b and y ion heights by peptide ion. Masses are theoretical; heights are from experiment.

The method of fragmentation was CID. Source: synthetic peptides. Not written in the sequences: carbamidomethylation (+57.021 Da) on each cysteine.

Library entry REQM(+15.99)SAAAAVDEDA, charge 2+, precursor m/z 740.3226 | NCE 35
pico 286.151 intens. 0.030 <b2>, pico 334.124 intens. 0.030 <y3>, pico 414.210 intens. 0.040 <b3>, pico 431.198 intens. 0.100 <b8 2+>
pico 449.151 intens. 0.380 <y4>, pico 466.716 intens. 0.280 <b9 2+>, pico 516.251 intens. 0.260 <b10 2+>, pico 548.220 intens. 0.330 <y5>
pico 561.245 intens. 0.060 <b4>, pico 573.764 intens. 0.080 <b11 2+>, pico 619.257 intens. 0.330 <y6>, pico 638.285 intens. 0.240 <b12 2+>
pico 648.277 intens. 0.020 <b5>, pico 690.294 intens. 0.260 <y7>, pico 695.799 intens. 0.590 <b13 2+>, pico 719.314 intens. 0.460 <b6>
pico 761.331 intens. 0.140 <y8>, pico 790.351 intens. 0.300 <b7>, pico 832.368 intens. 0.020 <y9>, pico 861.388 intens. 0.520 <b8>
pico 919.400 intens. 0.040 <y10>, pico 932.425 intens. 0.690 <b9>, pico 1031.494 intens. 1.000 <b10>, pico 1066.436 intens. 0.010 <y11>
pico 1146.521 intens. 0.080 <b11>, pico 1194.494 intens. 0.010 <y12>, pico 1275.563 intens. 0.040 <b12>

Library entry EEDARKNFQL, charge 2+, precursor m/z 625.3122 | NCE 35
pico 260.160 intens. 0.050 <y2>, pico 374.119 intens. 0.050 <b3>, pico 438.756 intens. 0.400 <y7 2+>, pico 496.270 intens. 0.450 <y8 2+>
pico 521.272 intens. 0.100 <y4>, pico 559.765 intens. 1.000 <b9 2+>, pico 560.791 intens. 0.400 <y9 2+>, pico 601.258 intens. 0.100 <b5>
pico 729.353 intens. 0.150 <b6>, pico 843.396 intens. 0.200 <b7>, pico 876.505 intens. 0.200 <y7>, pico 990.464 intens. 0.200 <b8>
pico 991.532 intens. 0.150 <y8>, pico 1118.522 intens. 0.050 <b9>

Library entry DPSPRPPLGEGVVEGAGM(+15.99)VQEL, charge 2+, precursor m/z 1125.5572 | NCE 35
pico 389.203 intens. 0.018 <y3>, pico 488.271 intens. 0.035 <y4>, pico 553.273 intens. 0.088 <b5>, pico 635.307 intens. 0.018 <y5>
pico 692.328 intens. 0.070 <y6>, pico 715.867 intens. 0.018 <b14 2+>, pico 747.378 intens. 0.035 <b7>, pico 763.365 intens. 0.035 <y7>
pico 779.897 intens. 0.018 <b16 2+>, pico 820.387 intens. 0.228 <y8>, pico 860.462 intens. 0.105 <b8>, pico 881.925 intens. 0.105 <b18 2+>
pico 917.484 intens. 0.070 <b9>, pico 927.475 intens. 0.035 <y18 2+>, pico 931.459 intens. 0.211 <b19 2+>, pico 949.430 intens. 0.211 <y9>
pico 976.001 intens. 1.000 <y19 2+>, pico 995.489 intens. 0.368 <b20 2+>, pico 1019.517 intens. 0.421 <y20 2+>, pico 1046.526 intens. 0.193 <b10>
pico 1048.498 intens. 0.193 <y10>, pico 1060.010 intens. 0.860 <b21 2+>, pico 1068.044 intens. 0.649 <y21 2+>, pico 1103.548 intens. 0.088 <b11>
pico 1202.616 intens. 0.246 <b12>, pico 1204.588 intens. 0.070 <y12>, pico 1301.685 intens. 0.351 <b13>, pico 1333.630 intens. 0.018 <y13>
pico 1390.652 intens. 0.123 <y14>, pico 1430.727 intens. 0.404 <b14>, pico 1487.749 intens. 0.070 <b15>, pico 1503.736 intens. 0.018 <y15>
pico 1558.786 intens. 0.246 <b16>, pico 1615.807 intens. 0.053 <b17>, pico 1697.841 intens. 0.193 <y17>, pico 1762.843 intens. 0.105 <b18>
pico 1861.911 intens. 0.123 <b19>

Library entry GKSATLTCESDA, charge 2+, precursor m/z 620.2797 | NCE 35
pico 186.124 intens. 0.020 <b2>, pico 205.082 intens. 0.050 <y2>, pico 279.666 intens. 0.040 <b6 2+>, pico 292.114 intens. 0.060 <y3>
pico 344.193 intens. 0.130 <b4>, pico 410.205 intens. 0.010 <b8 2+>, pico 421.157 intens. 0.070 <y4>, pico 445.241 intens. 0.140 <b5>
pico 474.726 intens. 0.040 <b9 2+>, pico 518.242 intens. 0.080 <b10 2+>, pico 558.325 intens. 0.650 <b6>, pico 575.756 intens. 1.000 <b11 2+>
pico 581.187 intens. 0.670 <y5>, pico 659.372 intens. 0.430 <b7>, pico 682.235 intens. 0.460 <y6>, pico 795.319 intens. 0.170 <y7>
pico 819.403 intens. 0.140 <b8>, pico 896.367 intens. 0.180 <y8>, pico 948.445 intens. 0.210 <b9>, pico 967.404 intens. 0.030 <y9>
pico 1035.478 intens. 0.180 <b10>, pico 1054.436 intens. 0.130 <y10>, pico 1150.505 intens. 0.020 <b11>

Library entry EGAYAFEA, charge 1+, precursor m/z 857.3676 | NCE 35
pico 366.166 intens. 0.040 <y3>, pico 421.172 intens. 0.030 <b4>, pico 437.203 intens. 0.050 <y4>, pico 492.209 intens. 0.200 <b5>
pico 600.266 intens. 0.120 <y5>, pico 639.277 intens. 0.650 <b6>, pico 671.304 intens. 0.030 <y6>, pico 768.320 intens. 1.000 <b7>